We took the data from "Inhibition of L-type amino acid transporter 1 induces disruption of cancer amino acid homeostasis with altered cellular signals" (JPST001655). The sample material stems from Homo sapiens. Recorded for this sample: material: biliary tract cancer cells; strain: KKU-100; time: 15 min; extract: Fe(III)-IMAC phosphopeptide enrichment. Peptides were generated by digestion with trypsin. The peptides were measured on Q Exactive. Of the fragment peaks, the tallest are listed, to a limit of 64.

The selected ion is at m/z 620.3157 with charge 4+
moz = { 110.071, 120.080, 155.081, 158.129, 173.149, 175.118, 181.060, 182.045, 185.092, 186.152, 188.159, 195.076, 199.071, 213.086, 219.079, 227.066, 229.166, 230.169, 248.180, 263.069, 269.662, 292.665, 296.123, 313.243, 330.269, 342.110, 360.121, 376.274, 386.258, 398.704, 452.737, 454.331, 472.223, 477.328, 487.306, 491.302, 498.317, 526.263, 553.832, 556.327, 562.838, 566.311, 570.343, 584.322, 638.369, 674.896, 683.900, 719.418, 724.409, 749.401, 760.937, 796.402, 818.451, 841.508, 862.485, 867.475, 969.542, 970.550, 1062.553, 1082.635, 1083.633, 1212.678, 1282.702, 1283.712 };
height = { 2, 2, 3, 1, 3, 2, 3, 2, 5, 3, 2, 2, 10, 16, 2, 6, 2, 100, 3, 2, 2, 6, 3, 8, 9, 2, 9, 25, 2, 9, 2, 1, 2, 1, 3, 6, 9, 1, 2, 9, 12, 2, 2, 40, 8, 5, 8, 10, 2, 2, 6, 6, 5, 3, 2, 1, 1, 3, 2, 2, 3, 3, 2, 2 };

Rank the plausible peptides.
(ac)-S(ph)DK(tmt)PDM(ox)AEIEK(tmt)FDK(tmt), probability 99%

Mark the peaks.
230.169 (whole tag); 584.322 (b(3)-H3PO4); 376.274 (y(1)); 562.838 (y(5)++); 719.418 (y(8)++); 360.121 (internal PDM(ox)); 398.704 (b(5)-H3PO4++); 498.317 (y(4)++); 683.900 (y(7)++); 638.369 (y(3)); 227.066 (b(2)-H3PO4); 796.402 (b(5)-H3PO4); 491.302 (y(2)); 292.665 (b(3)-H3PO4++); 674.896 (y(7)-H2O++); 120.080 (imm(F)); 553.832 (y(5)-H2O++); 570.343 (internal DK(tmt)P); 749.401 (internal EK(tmt)FD); 472.223 (b(6)-H3PO4++)

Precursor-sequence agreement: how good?
Theoretical m/z 620.3165; mass error -1.3 ppm.

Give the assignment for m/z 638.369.
Ion: y(3). m/z: 638.369. Corresponds to the last 3 residues (FDK), charge 1+.

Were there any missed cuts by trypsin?
1 (after K11).

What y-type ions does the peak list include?
y1, y2, y3, y4, y5, y7 and y8.